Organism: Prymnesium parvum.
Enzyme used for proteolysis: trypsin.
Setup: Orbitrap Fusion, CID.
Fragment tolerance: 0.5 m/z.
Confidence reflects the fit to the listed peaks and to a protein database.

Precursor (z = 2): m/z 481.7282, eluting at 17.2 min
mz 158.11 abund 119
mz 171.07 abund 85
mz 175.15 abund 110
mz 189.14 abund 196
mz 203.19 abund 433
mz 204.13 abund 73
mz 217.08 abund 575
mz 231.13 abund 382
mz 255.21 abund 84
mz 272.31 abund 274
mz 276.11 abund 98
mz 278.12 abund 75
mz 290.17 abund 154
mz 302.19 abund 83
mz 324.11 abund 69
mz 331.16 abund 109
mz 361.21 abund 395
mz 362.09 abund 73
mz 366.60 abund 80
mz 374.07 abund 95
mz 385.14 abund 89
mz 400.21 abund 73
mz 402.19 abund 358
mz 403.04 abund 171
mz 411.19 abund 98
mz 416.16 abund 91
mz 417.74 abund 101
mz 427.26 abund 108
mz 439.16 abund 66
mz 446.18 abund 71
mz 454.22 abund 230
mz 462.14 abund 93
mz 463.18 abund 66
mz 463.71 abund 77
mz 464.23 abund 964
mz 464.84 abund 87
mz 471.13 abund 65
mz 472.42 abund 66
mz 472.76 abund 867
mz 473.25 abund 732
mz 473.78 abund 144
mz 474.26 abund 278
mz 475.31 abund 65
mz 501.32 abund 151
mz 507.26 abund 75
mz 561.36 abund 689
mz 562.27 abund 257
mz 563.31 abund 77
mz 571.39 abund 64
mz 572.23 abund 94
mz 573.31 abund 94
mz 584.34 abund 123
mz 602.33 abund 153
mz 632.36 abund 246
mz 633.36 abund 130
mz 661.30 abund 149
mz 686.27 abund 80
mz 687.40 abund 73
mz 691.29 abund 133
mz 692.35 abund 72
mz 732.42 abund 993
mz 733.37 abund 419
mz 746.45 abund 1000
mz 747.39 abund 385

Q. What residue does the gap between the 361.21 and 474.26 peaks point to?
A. The residue mass of leucine or isoleucine (L/I) is 113.08, which matches the gap of 113.05.

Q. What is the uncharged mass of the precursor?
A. 961.442 Da, where the mass equals 2 times (m/z − 1.00728).

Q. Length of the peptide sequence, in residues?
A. 9 residues long.

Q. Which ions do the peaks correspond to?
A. y1-NH3 at 158.11, y1 at 175.15, a2 at 189.14, b2 at 217.08, y2 at 290.17, b3 at 331.16, y3 at 361.21, y3 iso1 at 362.09, b4-NH3 at 385.14, b4 at 402.19, b5-H2O at 471.13, precursor-H2O^2 at 472.76, y4 at 474.26, y4 iso1 at 475.31, y5 at 561.36, y5 iso1 at 562.27, b6-H2O at 584.34, b6 at 602.33, y6 at 632.36, y6 iso1 at 633.36, y7 at 746.45, y7 iso1 at 747.39

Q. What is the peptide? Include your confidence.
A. SENASLADR
Estimated confidence: 99%

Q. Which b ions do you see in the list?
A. b2, b3, b4 and b6.

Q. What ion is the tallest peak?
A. What appears at m/z 746.45 is y7, namely the last 7 residues (NASLADR), charge 1+.